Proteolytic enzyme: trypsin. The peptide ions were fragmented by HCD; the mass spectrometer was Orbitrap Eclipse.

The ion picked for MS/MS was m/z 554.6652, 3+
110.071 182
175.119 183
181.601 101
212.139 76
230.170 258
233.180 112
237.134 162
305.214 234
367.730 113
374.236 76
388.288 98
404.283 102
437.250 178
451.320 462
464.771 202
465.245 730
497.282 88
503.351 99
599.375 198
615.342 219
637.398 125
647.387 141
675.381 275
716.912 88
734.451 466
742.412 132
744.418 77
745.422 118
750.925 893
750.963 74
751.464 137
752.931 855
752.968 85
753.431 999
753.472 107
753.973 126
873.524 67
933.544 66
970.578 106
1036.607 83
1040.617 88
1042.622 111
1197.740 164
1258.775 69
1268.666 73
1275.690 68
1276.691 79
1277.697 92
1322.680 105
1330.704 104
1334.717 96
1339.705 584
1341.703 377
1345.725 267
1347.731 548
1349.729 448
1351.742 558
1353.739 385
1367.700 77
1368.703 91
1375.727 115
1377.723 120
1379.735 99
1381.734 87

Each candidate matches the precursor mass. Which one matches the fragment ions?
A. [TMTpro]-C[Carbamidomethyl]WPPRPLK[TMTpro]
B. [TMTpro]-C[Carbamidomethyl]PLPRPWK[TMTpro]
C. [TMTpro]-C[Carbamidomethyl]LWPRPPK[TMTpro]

B, namely [TMTpro]-C[Carbamidomethyl]PLPRPWK[TMTpro].

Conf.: 99%
Ions assigned: b1 = 465.245; y3 = 734.451; y1 = 451.320; b3 = 675.381; whole tag = 305.214; b5^2 = 464.771; y7^2 = 599.375; a1 = 437.250; y7 = 1197.740; a3 = 647.387; y2 = 637.398; y3^2 = 367.730; y5-NH3 = 970.578; y4-NH3 = 873.524